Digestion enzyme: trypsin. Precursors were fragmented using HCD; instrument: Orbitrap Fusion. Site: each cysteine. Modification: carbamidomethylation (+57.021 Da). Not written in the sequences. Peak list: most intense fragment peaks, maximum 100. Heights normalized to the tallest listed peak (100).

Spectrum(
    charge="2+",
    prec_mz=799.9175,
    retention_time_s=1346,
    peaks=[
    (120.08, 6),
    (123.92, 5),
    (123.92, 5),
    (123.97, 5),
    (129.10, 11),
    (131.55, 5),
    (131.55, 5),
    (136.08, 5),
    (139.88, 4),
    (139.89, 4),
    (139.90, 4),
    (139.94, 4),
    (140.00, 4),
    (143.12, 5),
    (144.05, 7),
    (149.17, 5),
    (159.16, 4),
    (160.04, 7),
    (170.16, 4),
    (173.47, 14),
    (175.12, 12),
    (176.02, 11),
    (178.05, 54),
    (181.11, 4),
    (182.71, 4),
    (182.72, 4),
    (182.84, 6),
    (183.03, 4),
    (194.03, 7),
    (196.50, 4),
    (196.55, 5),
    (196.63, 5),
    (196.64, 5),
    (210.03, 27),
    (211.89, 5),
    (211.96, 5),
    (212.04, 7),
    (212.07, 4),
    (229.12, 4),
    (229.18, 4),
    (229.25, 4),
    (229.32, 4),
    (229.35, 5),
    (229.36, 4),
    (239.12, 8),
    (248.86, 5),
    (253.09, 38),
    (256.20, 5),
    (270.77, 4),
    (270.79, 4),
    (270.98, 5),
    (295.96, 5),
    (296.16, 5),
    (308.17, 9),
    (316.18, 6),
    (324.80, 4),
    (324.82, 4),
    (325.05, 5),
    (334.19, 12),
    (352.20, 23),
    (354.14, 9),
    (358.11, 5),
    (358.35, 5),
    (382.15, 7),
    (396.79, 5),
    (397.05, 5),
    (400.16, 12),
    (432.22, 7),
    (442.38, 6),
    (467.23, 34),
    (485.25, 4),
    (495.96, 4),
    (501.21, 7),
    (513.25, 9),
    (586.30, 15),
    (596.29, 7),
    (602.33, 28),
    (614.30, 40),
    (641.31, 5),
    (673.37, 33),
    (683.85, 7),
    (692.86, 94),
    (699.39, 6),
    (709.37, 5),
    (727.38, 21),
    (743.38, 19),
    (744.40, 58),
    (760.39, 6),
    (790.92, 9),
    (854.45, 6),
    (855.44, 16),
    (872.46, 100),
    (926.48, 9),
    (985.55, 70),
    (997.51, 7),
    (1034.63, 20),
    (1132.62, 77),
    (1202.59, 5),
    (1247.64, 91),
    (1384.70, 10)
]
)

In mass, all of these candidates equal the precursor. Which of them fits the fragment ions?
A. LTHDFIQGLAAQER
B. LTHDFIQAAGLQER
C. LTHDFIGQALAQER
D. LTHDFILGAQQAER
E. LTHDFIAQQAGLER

Answer: B (LTHDFIQAAGLQER). Matched b and y ions: 15 for A, 19 for B, 13 for C, 12 for D and 14 for E.

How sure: almost certain
Identified fragments: 175.12 is y1, 432.22 is y3, 602.33 is y5, 673.37 is y6, 744.40 is y7, 872.46 is y8, 985.55 is y9, 1132.62 is y10, 1247.64 is y11, 1384.70 is y12, 692.86 is y12^2+, 743.38 is y13^2+, 352.20 is b3, 467.23 is b4, 614.30 is b5, 727.38 is b6, 855.44 is b7, 926.48 is b8, 997.51 is b9, 854.45 is y8-H2O, 683.85 is y12-H2O^2+, 334.19 is b3-H2O, 596.29 is b5-H2O, 709.37 is b6-H2O, 586.30 is a5, 699.39 is a6, 790.92 is p-H2O^2+, 239.12 is TH internal, 253.09 is HD internal, 354.14 is THD internal, 400.16 is HDF internal, 501.21 is THDF internal, 513.25 is HDFI internal, 120.08 is F immonium